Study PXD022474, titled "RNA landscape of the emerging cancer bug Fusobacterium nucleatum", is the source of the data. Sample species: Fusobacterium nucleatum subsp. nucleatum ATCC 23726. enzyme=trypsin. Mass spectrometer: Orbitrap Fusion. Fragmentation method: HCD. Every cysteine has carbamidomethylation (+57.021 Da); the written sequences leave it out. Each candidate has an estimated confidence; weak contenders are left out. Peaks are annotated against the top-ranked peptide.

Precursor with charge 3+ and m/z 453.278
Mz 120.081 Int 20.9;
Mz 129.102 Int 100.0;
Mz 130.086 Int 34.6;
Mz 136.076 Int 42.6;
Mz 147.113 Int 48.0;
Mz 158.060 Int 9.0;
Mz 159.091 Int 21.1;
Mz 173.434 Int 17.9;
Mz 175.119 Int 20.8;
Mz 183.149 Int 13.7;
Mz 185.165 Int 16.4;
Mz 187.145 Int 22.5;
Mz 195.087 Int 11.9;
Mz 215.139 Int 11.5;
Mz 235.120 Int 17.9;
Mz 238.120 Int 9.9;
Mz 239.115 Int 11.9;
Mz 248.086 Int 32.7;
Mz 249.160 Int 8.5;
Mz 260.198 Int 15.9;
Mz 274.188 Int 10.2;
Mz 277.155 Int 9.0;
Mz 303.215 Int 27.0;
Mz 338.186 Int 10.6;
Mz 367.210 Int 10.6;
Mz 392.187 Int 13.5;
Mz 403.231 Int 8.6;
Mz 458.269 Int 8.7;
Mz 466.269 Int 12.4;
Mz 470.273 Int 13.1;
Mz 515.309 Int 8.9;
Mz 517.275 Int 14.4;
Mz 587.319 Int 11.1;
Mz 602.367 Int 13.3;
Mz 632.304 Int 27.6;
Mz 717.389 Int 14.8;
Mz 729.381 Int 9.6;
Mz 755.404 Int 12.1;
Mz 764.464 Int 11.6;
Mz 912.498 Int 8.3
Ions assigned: y1 (147.113); y2 (260.198); y3++ (187.145); y6 (764.464); y8++ (515.309); y1-H2O (129.102); y1-NH3 (130.086); b7-NH3++ (403.231); internal VTH (338.186); internal THK (367.210); immonium Y (136.076)
Assignment: KVTHKDLYLLK
Confidence in the match: very strong, 99%
Modifications: none; Elemental formula: C64H108N16O16; Calculated mass: 1356.8129 Da; Matched intensity: 42%; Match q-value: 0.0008; Protein match: Cyclically-permuted mutarotase family protein (HMPREF0397_0509, D5RBC4); Observed mass: 1356.812 Da